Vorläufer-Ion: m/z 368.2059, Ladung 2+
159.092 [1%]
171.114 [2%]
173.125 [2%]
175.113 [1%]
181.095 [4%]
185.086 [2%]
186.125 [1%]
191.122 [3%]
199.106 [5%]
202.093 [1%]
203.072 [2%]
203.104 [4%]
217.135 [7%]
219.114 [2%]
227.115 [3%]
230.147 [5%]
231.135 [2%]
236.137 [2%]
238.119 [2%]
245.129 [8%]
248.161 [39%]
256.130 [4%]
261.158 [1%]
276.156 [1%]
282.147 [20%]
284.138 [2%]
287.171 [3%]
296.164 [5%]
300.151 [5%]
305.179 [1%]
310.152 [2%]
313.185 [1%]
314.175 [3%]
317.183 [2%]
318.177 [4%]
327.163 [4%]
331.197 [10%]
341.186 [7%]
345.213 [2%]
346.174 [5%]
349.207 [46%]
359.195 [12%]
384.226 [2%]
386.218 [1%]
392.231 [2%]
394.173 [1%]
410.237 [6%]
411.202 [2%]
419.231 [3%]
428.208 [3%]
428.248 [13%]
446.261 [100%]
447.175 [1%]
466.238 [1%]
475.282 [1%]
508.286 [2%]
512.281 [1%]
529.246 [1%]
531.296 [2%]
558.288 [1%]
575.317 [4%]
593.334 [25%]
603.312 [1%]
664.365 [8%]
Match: AAFPTTK
Match confidence: 0.99
Other possibilities: -
Modified residues: none
Molecular formula: C34H54N8O10
Theoretical neutral mass: 734.3963 Da
Precursor mass error: +1.3 ppm
Share of listed intensity explained: 71%
Bond coverage: 5 of 6
Peak labels:
y(4)	446.261
y(3)	349.207
y(2)	248.161
y(5)	593.334
y(4)-H2O	428.248
precursor-H2O++	359.195
y(3)-H2O	331.197
internal FP	245.129
y(6)	664.365
internal FP-CO	217.135
internal PT	199.106
internal FPT	346.174
y(2)-H2O	230.147
y(5)-H2O	575.317
internal TT	203.104
y(2)-NH3	231.135
internal PT-CO	171.114
internal AF	219.114

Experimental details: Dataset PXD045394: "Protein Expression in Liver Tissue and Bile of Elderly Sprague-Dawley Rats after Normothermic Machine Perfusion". Sample from Rattus norvegicus. Sample conditions: strain: Sprague-Dawley; material: liver tissue. The protease here was trypsin. Which instrument? impact II.